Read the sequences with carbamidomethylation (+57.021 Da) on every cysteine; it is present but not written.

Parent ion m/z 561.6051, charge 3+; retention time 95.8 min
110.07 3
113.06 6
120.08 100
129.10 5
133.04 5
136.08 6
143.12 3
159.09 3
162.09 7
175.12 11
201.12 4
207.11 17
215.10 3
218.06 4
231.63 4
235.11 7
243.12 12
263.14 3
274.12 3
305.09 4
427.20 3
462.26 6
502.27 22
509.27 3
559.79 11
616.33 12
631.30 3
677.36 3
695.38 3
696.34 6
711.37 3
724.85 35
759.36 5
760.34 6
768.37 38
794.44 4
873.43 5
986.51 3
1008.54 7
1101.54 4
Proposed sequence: FSGCLDLLEADMRR
ID confidence: 99%
PTMs: only the fixed ones
Theoretical neutral mass: 1681.7916 Da
Protein match: Regulator of G-protein signaling 9-binding protein (RGS9BP, Q8MJG0)
Stretches of unproven order: L7-D11, M12-R13
Peak labels:
mz,ion
120.08,imm F
768.37,y13++
724.85,y12++
502.27,y8++
207.11,a2
616.33,y10++
559.79,y9++
175.12,y1
235.11,b2
462.26,y3
696.34,y11++
760.34,y6-NH3
133.04,imm C(cam)
759.36,y6-H2O
873.43,y7-NH3
218.06,int GC
231.63,y3++
1101.54,y9-NH3
305.09,int SGC
274.12,b3-H2O
631.30,y5-NH3
986.51,y8-NH3

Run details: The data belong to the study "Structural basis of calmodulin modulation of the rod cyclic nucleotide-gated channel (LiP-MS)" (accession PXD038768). Sample source (organism): Bos taurus. Rod outer segments in LiP buffer, calmodulin titration, 5 min proteinase K or water, boiled, deoxycholate, TCEP/iodoacetamide, trypsin/Lys-C, C18 cleanup; Easy-nLC 1200 C18 120 min gradient, Orbitrap Exploris 480, 41-window DIA; pooled DDA for library. Enzyme: trypsin. The spectra come from Orbitrap Exploris 480, and fragmentation was by HCD.